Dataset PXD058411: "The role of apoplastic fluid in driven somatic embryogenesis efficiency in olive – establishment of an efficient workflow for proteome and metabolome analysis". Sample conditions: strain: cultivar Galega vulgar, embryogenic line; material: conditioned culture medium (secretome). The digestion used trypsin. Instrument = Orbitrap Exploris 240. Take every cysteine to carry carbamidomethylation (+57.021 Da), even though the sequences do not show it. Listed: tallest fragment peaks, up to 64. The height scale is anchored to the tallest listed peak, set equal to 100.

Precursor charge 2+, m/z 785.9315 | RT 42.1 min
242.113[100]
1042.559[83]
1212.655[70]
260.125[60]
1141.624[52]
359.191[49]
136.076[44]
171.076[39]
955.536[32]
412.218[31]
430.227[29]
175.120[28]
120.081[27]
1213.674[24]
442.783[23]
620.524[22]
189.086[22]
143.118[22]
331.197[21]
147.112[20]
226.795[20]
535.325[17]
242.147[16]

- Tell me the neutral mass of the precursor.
  The value is 1569.848 Da, the product of (m/z − 1.00728) and 2.

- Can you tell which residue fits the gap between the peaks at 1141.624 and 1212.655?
  The step is 71.031; alanine (A) has residue mass 71.037 and matches it.

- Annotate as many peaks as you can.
  147.112 [y1] | 535.325 [y4] | 955.536 [y8] | 1042.559 [y9] | 1141.624 [y10] | 1212.655 [y11] | 189.086 [b2] | 260.125 [b3] | 359.191 [b4] | 430.227 [b5] | 171.076 [b2-18] | 242.113 [b3-18] | 412.218 [b5-18] | 331.197 [a4] | 120.081 [imm(F)] | 136.076 [imm(Y)]

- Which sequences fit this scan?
  1. TSAVAVSGISYQFIK - 99%

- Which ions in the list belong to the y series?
  y1, y4, y8, y9, y10 and y11.